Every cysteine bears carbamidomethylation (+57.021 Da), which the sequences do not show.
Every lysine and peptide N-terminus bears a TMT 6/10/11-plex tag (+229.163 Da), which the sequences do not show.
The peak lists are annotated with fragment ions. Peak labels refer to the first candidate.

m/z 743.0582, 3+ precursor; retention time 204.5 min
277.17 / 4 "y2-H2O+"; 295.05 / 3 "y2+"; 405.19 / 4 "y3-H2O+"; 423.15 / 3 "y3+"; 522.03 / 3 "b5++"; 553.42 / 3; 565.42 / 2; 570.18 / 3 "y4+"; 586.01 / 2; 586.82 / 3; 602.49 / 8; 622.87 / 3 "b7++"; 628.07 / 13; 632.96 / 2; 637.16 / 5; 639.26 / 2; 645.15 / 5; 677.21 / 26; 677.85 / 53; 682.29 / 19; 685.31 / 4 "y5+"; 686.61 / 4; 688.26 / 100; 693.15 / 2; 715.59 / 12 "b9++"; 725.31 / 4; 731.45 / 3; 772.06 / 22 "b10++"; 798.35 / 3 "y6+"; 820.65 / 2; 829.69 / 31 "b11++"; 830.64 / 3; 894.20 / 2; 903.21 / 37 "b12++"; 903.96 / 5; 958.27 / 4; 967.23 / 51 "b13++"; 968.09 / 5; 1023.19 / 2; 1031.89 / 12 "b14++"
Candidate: KLDLNSDGQLDFQEF
Chance of being right: 0.99
Alternatives: nothing close
Molecular formula: C94[13C]8H157N21[15N]2O32; Theoretical neutral mass: 2226.1574 Da; Cleavages seen: 8 of 14; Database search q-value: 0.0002; Specificity: one end was not made by the enzyme

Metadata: Sample origin: Rattus norvegicus. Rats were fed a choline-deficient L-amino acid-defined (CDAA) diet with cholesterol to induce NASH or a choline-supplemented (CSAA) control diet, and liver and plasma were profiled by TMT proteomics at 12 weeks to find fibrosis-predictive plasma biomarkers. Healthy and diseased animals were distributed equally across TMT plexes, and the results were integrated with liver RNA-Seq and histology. Sample conditions: strain: Han Wistar (RjHan:WI); time: 12 weeks on diet; diet: CDAA and CSAA animals mixed in one TMT plex. Protein cleavage by trypsin. Fragmentation was carried out by CID, with Orbitrap Fusion Lumos as the instrument. Fragments were measured at unit resolution, so match them within 0.5 m/z.